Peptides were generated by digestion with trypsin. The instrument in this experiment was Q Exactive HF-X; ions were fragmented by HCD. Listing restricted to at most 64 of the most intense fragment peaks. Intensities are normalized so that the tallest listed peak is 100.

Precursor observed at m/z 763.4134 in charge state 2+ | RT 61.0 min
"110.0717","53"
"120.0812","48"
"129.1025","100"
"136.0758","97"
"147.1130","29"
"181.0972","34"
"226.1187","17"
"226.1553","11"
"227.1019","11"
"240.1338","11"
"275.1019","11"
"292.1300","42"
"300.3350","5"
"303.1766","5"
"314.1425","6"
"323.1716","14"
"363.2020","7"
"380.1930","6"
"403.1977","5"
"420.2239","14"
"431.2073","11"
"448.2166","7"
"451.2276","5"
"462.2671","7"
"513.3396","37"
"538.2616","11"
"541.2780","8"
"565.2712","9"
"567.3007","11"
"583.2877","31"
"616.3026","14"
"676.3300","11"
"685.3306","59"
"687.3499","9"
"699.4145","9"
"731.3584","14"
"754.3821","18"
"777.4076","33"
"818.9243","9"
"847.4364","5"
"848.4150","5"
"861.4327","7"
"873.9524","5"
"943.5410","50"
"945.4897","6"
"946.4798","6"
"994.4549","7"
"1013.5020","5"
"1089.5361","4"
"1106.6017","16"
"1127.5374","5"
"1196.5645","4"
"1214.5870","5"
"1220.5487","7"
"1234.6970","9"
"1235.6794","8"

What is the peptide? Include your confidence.
YQKYPFWPAVVK
Reliability: very high

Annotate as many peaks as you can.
[(120.0812, "imm F"), (129.1025, "y1-H2O"), (136.0758, "imm Y"), (147.1130, "y1"), (275.1019, "b2-NH3"), (292.1300, "b2"), (403.1977, "b3-NH3"), (420.2239, "b3"), (431.2073, "int. PFW"), (513.3396, "y5"), (565.2712, "b4-H2O"), (583.2877, "b4"), (699.4145, "y6"), (943.5410, "y8"), (1106.6017, "y9"), (1234.6970, "y10")]

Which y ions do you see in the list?
y1, y5, y6, y8, y9 and y10.

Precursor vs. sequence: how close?
The theoretical value, m/z 763.4137, yields a relative error of -0.4 ppm.

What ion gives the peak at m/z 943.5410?
m/z 943.5410: y8, the last 8 residues (PFWPAVVK), charge 1+.

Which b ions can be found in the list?
b2, b3 and b4.